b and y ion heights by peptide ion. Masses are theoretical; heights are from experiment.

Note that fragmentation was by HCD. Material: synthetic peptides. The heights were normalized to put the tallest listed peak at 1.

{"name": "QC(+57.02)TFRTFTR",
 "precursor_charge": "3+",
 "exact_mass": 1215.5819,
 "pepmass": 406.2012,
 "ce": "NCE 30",
 "mz": [175.119, 276.167, 340.696, 414.230, 423.235, 464.754, 524.283, 544.769],
 "rel": [0.264, 0.110, 0.220, 0.549, 0.110, 1.000, 0.176, 0.286],
 "assignment": ["y(1)", "y(2)", "y(5)^2+", "y(6)^2+", "y(3)", "y(7)^2+", "y(4)", "y(8)^2+"]}

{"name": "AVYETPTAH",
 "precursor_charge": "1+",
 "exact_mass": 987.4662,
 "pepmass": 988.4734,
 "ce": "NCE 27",
 "mz": [156.077, 171.113, 227.114, 328.162, 334.176, 425.214, 463.219, 526.262, 564.266, 655.305, 762.367, 818.368, 833.404, 917.436],
 "rel": [0.130, 0.020, 0.090, 0.030, 0.040, 1.000, 0.080, 0.240, 0.130, 0.060, 0.040, 0.120, 0.120, 0.020],
 "assignment": ["y(1)", "b(2)", "y(2)", "y(3)", "b(3)", "y(4)", "b(4)", "y(5)", "b(5)", "y(6)", "b(7)", "y(7)", "b(8)", "y(8)"]}

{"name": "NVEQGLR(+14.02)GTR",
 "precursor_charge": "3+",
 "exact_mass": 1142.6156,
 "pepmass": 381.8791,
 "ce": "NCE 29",
 "mz": [175.119, 214.119, 252.156, 276.167, 308.698, 333.188, 337.209, 401.238, 406.225, 434.735, 465.759, 485.259, 515.294],
 "rel": [0.080, 0.040, 0.020, 0.010, 0.020, 0.060, 0.130, 0.470, 0.030, 0.020, 1.000, 0.010, 0.170],
 "assignment": ["y(1)", "b(2)", "y(4)^2+", "y(2)", "y(5)^2+", "y(3)", "y(6)^2+", "y(7)^2+", "b(7)^2+", "b(8)^2+", "y(8)^2+", "b(9)^2+", "y(9)^2+"]}

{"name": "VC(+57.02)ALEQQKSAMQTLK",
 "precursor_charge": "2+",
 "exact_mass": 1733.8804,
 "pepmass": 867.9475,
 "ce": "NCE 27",
 "mz": [260.106, 331.143, 738.398, 778.413, 818.413, 906.508, 1034.566, 1162.625, 1291.667],
 "rel": [0.667, 1.000, 1.000, 0.667, 1.000, 0.667, 0.333, 0.667, 0.667],
 "assignment": ["b(2)", "b(3)", "y(13)^2+", "y(7)", "y(14)^2+", "y(8)", "y(9)", "y(10)", "y(11)"]}

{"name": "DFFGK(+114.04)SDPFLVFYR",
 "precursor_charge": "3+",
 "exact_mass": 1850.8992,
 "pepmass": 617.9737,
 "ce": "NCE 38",
 "mz": [175.119, 263.103, 338.182, 410.171, 467.193, 471.266, 485.251, 584.319, 697.403, 709.330, 844.472, 911.389, 941.524, 1056.551, 1143.583, 1155.510],
 "rel": [0.290, 0.250, 0.140, 0.050, 0.030, 0.040, 0.700, 1.000, 0.700, 0.040, 0.210, 0.070, 0.610, 0.080, 0.220, 0.080],
 "assignment": ["y(1)", "b(2)", "y(2)", "b(3)", "b(4)", "y(7)^2+", "y(3)", "y(4)", "y(5)", "b(5)", "y(6)", "b(7)", "y(7)", "y(8)", "y(9)", "b(9)"]}

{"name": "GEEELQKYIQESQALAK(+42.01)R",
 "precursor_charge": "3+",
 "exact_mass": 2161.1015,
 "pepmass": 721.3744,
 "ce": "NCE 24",
 "mz": [175.119, 187.071, 265.176, 300.695, 316.114, 345.224, 364.724, 407.701, 408.240, 416.262, 445.157, 472.762, 489.232, 529.346, 536.791, 545.774, 558.241, 593.333, 600.383, 609.804, 674.325, 686.299, 717.841, 728.441, 738.912, 781.870, 802.941, 814.394, 815.473, 817.389, 859.483, 873.931, 924.005, 944.516, 977.457, 988.526, 994.502, 1072.575, 1090.542, 1185.659, 1218.600, 1347.643, 1434.675],
 "rel": [0.170, 0.260, 0.020, 0.020, 0.090, 0.160, 0.050, 0.020, 0.090, 0.560, 0.120, 0.050, 0.050, 0.750, 0.110, 0.060, 0.160, 0.030, 1.000, 0.110, 0.200, 0.100, 0.130, 0.460, 0.140, 0.110, 0.230, 0.120, 0.520, 0.290, 0.200, 0.050, 0.170, 0.440, 0.290, 0.190, 0.020, 0.250, 0.430, 0.020, 0.150, 0.100, 0.020],
 "assignment": ["y(1)", "b(2)", "y(4)^2+", "y(5)^2+", "b(3)", "y(2)", "y(6)^2+", "b(7)^2+", "y(7)^2+", "y(3)", "b(4)", "y(8)^2+", "b(8)^2+", "y(4)", "y(9)^2+", "b(9)^2+", "b(5)", "y(10)^2+", "y(5)", "b(10)^2+", "b(11)^2+", "b(6)", "b(12)^2+", "y(6)", "y(12)^2+", "b(13)^2+", "y(13)^2+", "b(7)", "y(7)", "b(14)^2+", "y(14)^2+", "b(15)^2+", "y(15)^2+", "y(8)", "b(8)", "y(16)^2+", "b(17)^2+", "y(9)", "b(9)", "y(10)", "b(10)", "b(11)", "b(12)"]}

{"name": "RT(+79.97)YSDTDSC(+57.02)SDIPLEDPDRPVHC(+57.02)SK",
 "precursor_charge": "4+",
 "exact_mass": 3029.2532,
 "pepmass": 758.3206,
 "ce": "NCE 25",
 "mz": [147.113, 460.163, 499.745, 503.679, 517.252, 548.272, 554.947, 583.695, 670.307, 684.724, 703.245, 704.654, 726.849, 741.266, 775.375, 804.292, 831.917, 889.431, 919.319, 932.947, 998.484, 1006.351, 1012.962, 1056.478, 1095.536, 1166.382, 1368.441, 1481.525],
 "rel": [0.010, 0.020, 0.120, 0.040, 0.150, 0.030, 0.030, 0.010, 0.020, 0.160, 0.030, 0.010, 0.030, 0.040, 1.000, 0.020, 0.070, 0.100, 0.070, 0.190, 0.080, 0.040, 0.040, 0.020, 0.020, 0.010, 0.060, 0.020],
 "assignment": ["y(1)", "b(7)^2+", "y(8)^2+", "b(8)^2+", "y(13)^3+", "y(9)^2+", "y(14)^3+", "b(9)^2+", "y(11)^2+", "b(11)^2+", "b(5)", "y(18)^3+", "y(12)^2+", "b(12)^2+", "y(13)^2+", "b(6)", "y(14)^2+", "y(15)^2+", "b(7)", "y(16)^2+", "y(8)", "b(8)", "y(17)^2+", "y(18)^2+", "y(9)", "b(9)", "b(11)", "b(12)"]}

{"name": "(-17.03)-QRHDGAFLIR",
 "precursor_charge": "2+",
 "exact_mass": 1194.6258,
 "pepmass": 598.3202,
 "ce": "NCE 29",
 "mz": [175.119, 268.140, 288.203, 398.180, 401.287, 405.199, 454.722, 464.754, 511.264, 520.226, 548.355, 619.393, 648.285, 676.414, 791.441, 795.353, 908.437, 928.500, 1021.521],
 "rel": [0.610, 0.650, 0.060, 0.090, 0.050, 0.100, 0.130, 0.180, 0.050, 0.910, 0.040, 0.030, 0.070, 1.000, 0.220, 0.140, 0.270, 0.540, 0.350],
 "assignment": ["y(1)", "b(2)", "y(2)", "b(7)^2+", "y(3)", "b(3)", "b(8)^2+", "y(8)^2+", "b(9)^2+", "b(4)", "y(4)", "y(5)", "b(6)", "y(6)", "y(7)", "b(7)", "b(8)", "y(8)", "b(9)"]}

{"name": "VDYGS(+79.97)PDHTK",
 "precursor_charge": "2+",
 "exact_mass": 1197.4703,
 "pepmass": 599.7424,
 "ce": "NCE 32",
 "mz": [147.113, 215.103, 248.160, 378.166, 385.219, 492.695, 500.246, 550.208, 597.299, 764.297, 821.319, 984.382, 1099.409],
 "rel": [0.330, 0.940, 0.210, 0.140, 0.510, 0.530, 0.180, 0.150, 1.000, 0.180, 0.570, 0.560, 0.360],
 "assignment": ["y(1)", "b(2)", "y(2)", "b(3)", "y(3)", "y(8)^2+", "y(4)", "y(9)^2+", "y(5)", "y(6)", "y(7)", "y(8)", "y(9)"]}

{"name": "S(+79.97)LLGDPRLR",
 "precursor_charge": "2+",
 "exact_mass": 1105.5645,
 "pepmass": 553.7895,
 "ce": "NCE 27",
 "mz": [175.119, 271.182, 281.090, 288.203, 328.696, 357.206, 394.174, 413.748, 470.290, 541.357, 566.222, 713.405],
 "rel": [0.040, 1.000, 0.020, 0.010, 0.030, 0.080, 0.030, 0.140, 0.150, 0.340, 0.040, 0.040],
 "assignment": ["y(1)", "y(4)^2+", "b(2)", "y(2)", "y(5)^2+", "y(6)^2+", "b(3)", "y(7)^2+", "y(8)^2+", "y(4)", "b(5)", "y(6)"]}